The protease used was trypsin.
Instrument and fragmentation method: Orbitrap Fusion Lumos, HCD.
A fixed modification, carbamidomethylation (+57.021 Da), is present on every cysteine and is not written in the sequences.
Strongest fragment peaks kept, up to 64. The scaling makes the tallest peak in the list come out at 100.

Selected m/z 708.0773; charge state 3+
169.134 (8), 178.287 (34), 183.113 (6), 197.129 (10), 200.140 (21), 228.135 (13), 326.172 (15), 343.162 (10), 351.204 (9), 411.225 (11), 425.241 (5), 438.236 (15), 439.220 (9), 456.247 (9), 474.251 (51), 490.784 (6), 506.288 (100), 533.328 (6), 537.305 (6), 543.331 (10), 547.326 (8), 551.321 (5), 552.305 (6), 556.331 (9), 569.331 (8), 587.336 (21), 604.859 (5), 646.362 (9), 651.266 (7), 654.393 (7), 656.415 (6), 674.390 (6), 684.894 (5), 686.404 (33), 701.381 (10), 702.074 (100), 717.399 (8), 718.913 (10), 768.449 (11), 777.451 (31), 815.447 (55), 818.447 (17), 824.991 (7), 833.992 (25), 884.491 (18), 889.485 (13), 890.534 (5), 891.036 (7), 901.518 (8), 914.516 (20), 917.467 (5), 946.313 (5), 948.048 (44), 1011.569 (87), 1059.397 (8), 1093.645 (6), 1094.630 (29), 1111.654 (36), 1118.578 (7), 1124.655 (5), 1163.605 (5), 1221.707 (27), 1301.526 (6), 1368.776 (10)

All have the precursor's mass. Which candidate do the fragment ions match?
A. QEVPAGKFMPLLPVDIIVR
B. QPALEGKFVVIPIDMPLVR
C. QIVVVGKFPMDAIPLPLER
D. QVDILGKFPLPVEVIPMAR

(D)
Ion types: b and y; matched: 0 for A, 0 for B, 0 for C and 27 for D.

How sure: confident
Annotated peaks:
474.251,y4
587.336,y5
686.404,y6
815.447,y7
914.516,y8
1011.569,y9
506.288,y9(2+)
1124.655,y10
1221.707,y11
1368.776,y12
684.894,y12(2+)
777.451,y14(2+)
833.992,y15(2+)
890.534,y16(2+)
948.048,y17(2+)
228.135,b2
343.162,b3
456.247,b4
569.331,b5
901.518,b8
1111.654,b10
556.331,b10(2+)
604.859,b11(2+)
654.393,b12(2+)
718.913,b13(2+)
768.449,b14(2+)
824.991,b15(2+)
438.236,b4-18
439.220,b4-17
551.321,b5-18
552.305,b5-17
884.491,b8-17
490.784,b9-18(2+)
1093.645,b10-18
1094.630,b10-17
547.326,b10-18(2+)
200.140,a2
702.074,precursor-18(3+)
169.134,int PV-28
197.129,int PV
326.172,int PVE
425.241,int PVEV
891.036,y16(2+) M+1